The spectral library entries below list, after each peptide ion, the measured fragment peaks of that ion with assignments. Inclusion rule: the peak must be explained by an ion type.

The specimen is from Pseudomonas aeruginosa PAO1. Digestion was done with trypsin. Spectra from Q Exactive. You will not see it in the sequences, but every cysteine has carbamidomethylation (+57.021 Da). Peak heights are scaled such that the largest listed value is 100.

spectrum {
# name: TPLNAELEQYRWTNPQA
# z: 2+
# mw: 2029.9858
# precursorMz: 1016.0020
m=171.112 h=15 "a(2)+"
m=199.108 h=20 "b(2)+"
m=226.118 h=28 "int(PQ)"
m=294.180 h=13 "b(3)-H2O+"
m=298.139 h=14 "y(3)-NH3+"
m=312.191 h=12 "b(3)+"
m=315.165 h=100 "y(3)+"
m=325.185 h=13 "int(PLN)"
m=426.234 h=21 "b(4)+"
m=429.208 h=13 "y(4)+"
m=497.271 h=17 "b(5)+"
m=872.437 h=15 "y(7)+"
m=1007.493 h=15 "prec-NH3++"
m=1035.495 h=19 "y(8)+"
m=1163.556 h=19 "y(9)+"
m=1292.607 h=31 "y(10)+"
m=1405.676 h=22 "y(11)+"
m=1534.718 h=26 "y(12)+"
m=1605.762 h=24 "y(13)+"
m=1716.837 h=46 "b(14)+"
m=1719.806 h=18 "y(14)+"
}
Confidence: 99%

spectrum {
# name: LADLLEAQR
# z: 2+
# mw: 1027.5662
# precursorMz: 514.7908
m=86.097 h=100 "L/I immonium"
m=157.134 h=45 "a(2)+"
m=175.119 h=10 "y(1)+"
m=185.128 h=30 "b(2)+"
m=199.181 h=4 "int(LL-CO)"
m=201.123 h=9 "int(DL-CO)"
m=227.175 h=5 "int(LL)"
m=229.118 h=5 "int(DL)"
m=286.151 h=4 "y(2)-NH3+"
m=300.155 h=49 "b(3)+"
m=303.177 h=3 "y(2)+"
m=308.674 h=1 "y(5)++"
m=342.201 h=3 "int(DLL)"
m=357.186 h=3 "y(3)-NH3+"
m=374.214 h=19 "y(3)+"
m=385.243 h=9 "a(4)+"
m=413.238 h=7 "b(4)+"
m=485.247 h=2 "y(4)-H2O+"
m=503.257 h=38 "y(4)+"
m=616.341 h=45 "y(5)+"
m=729.425 h=18 "y(6)+"
m=844.453 h=48 "y(7)+"
m=915.490 h=17 "y(8)+"
}
Confidence: 99%